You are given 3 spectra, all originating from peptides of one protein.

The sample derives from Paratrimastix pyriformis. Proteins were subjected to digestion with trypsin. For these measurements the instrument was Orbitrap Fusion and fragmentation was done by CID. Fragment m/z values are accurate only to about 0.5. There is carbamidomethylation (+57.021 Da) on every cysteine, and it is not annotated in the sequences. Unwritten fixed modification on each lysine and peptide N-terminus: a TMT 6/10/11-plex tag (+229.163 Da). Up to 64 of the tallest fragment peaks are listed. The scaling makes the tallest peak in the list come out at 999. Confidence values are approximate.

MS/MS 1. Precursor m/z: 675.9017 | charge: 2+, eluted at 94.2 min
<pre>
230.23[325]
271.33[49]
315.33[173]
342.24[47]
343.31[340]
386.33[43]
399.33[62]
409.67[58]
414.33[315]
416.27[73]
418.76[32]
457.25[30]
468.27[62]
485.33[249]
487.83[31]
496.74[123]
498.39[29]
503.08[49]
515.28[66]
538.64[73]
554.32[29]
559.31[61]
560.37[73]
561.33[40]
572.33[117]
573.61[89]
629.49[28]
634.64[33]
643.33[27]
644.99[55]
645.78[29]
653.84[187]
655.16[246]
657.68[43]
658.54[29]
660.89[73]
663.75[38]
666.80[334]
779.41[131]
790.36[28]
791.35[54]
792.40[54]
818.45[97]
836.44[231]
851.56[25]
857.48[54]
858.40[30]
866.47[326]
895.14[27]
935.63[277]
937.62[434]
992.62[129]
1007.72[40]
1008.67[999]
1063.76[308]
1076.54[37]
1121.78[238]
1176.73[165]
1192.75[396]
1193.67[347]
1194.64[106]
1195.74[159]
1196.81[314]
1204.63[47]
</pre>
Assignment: LAASTYVGALR
Estimated probability: 99%
Explained peaks:
| m/z | ion |
|---|---|
| 315.33 | a(1) |
| 342.24 | y(3)-NH3 |
| 343.31 | b(1) |
| 386.33 | a(2) |
| 399.33 | y(4)-NH3 |
| 414.33 | b(2) |
| 416.27 | y(4) |
| 485.33 | b(3) |
| 498.39 | y(5)-NH3 |
| 515.28 | y(5) |
| 554.32 | b(4)-H2O |
| 572.33 | b(4) |
| 666.80 | parent-H2O++ |
| 779.41 | y(7) |
| 818.45 | b(6)-H2O |
| 836.44 | b(6) |
| 866.47 | y(8) |
| 935.63 | b(7) |
| 937.62 | y(9) |
| 992.62 | b(8) |
| 1008.67 | y(10) |
| 1063.76 | b(9) |
| 1176.73 | b(10) |

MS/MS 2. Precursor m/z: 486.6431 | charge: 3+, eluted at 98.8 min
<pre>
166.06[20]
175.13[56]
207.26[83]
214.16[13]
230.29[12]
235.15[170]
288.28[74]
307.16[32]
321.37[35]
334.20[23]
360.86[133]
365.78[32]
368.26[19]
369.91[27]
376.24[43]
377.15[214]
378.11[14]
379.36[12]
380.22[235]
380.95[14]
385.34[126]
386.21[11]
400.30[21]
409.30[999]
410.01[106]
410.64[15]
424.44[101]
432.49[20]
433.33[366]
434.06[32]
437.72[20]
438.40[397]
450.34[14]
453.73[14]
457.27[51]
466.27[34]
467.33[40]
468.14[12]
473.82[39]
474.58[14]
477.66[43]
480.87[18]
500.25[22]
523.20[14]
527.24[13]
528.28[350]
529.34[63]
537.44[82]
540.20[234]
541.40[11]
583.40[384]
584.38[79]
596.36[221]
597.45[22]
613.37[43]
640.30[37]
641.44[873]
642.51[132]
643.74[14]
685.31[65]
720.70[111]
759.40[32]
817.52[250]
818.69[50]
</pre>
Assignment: LNAIPHVVPLR
Estimated probability: 99%
Explained peaks:
| m/z | ion |
|---|---|
| 175.13 | y(1) |
| 288.28 | y(2) |
| 360.86 | y(6)++ or b(5)-H2O++ |
| 369.91 | b(5)++ |
| 385.34 | y(3) |
| 386.21 | y(3) 13C |
| 409.30 | y(7)++ |
| 438.40 | b(6)++ |
| 457.27 | b(2) |
| 467.33 | y(4)-NH3 |
| 468.14 | y(4)-NH3 13C |
| 528.28 | b(3) |
| 529.34 | b(3) 13C |
| 537.44 | b(8)++ |
| 583.40 | y(5) |
| 584.38 | y(5) 13C |
| 641.44 | b(4) |
| 817.52 | y(7) |
| 818.69 | y(7) 13C |

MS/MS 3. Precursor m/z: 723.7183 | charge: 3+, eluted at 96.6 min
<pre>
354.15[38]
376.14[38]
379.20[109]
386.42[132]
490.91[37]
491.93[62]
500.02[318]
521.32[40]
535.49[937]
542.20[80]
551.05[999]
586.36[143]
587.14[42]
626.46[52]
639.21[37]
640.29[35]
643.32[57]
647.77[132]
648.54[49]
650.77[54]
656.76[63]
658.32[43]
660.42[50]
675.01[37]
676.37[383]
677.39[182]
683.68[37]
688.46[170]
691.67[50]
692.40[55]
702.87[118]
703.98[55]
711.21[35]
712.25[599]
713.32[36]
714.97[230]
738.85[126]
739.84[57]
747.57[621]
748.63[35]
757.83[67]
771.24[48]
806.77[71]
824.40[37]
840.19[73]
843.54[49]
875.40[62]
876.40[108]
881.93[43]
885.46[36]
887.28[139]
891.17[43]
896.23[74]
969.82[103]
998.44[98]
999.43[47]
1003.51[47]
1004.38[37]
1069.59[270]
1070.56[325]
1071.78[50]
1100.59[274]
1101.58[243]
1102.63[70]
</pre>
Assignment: HFEQLNAPQQAPSIFGR
Estimated probability: 99%
Explained peaks:
| m/z | ion |
|---|---|
| 379.20 | y(3) |
| 386.42 | b(4)++ |
| 500.02 | b(6)++ |
| 535.49 | b(7)++ |
| 551.05 | y(10)++ |
| 586.36 | y(11)++ |
| 647.77 | b(9)++ |
| 676.37 | y(6) |
| 677.39 | y(6) 13C |
| 702.87 | b(10)-H2O++ |
| 712.25 | b(10)++ |
| 738.85 | b(11)-NH3++ or b(11)-H2O++ |
| 747.57 | b(11)++ |
| 875.40 | y(8) |
| 969.82 | b(15)++ |
| 998.44 | b(6) |
| 999.43 | b(6) 13C |
| 1003.51 | y(9) |
| 1004.38 | y(9) 13C |
| 1069.59 | b(7) |
| 1100.59 | y(10) |

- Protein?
  Cation-chloride cotransporter (PAPYR_11835, A0ABQ8U6Q1).

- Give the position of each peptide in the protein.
  LAASTYVGALR (878-888), HFEQLNAPQQAPSIFGR (902-918), LNAIPHVVPLR (1040-1050).

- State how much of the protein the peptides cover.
  Covered residues: 39/1168 (3%).